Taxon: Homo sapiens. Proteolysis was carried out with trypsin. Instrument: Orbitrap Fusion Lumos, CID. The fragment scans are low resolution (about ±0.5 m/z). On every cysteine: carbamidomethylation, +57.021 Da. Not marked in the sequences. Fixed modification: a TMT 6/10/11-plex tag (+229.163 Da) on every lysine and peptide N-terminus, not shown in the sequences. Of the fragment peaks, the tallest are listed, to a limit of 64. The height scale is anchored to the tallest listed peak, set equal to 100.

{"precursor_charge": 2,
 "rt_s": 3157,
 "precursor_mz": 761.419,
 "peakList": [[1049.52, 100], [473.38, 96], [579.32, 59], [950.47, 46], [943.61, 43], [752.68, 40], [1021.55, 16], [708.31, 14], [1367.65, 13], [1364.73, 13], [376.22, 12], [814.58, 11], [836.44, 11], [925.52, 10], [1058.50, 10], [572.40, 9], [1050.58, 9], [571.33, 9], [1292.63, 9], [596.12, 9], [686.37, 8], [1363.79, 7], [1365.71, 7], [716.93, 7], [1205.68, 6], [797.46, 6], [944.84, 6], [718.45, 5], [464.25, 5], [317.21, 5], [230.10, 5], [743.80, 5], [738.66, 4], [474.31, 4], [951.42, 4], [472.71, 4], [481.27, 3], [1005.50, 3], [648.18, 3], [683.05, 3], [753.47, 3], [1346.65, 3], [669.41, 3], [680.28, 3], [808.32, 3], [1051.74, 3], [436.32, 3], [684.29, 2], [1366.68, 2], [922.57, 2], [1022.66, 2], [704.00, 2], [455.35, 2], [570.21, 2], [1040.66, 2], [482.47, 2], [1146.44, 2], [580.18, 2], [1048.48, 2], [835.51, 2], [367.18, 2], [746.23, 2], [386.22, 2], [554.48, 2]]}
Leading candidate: SFDEQNVPK
Reliability: 99%
Modified residues: only the fixed ones
Chemical formula: C62[13C]8H110N14[15N]2O21
Monoisotopic mass: 1520.8241 Da
Cleavages seen: 8 of 8
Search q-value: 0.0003
Protein: Supervillin (SVIL, O95425)
Protein's organism: Homo sapiens
Identified fragments:
ion	m/z
b1	317.21
y1	376.22
a2	436.32
y2-H2O	455.35
b2	464.25
y2	473.38
y2 isotope	474.31
y3-H2O	554.48
y3	572.40
b3	579.32
b3 isotope	580.18
y4-NH3	669.41
a4	680.28
y4	686.37
b4	708.31
prec-H2O(2+)	752.68
y5-NH3	797.46
y5	814.58
b5	836.44
y6-H2O	925.52
y6	943.61
b6	950.47
b6 isotope	951.42
a7	1021.55
y7-H2O	1040.66
b7	1049.52
b7 isotope	1050.58
y7	1058.50
y8	1205.68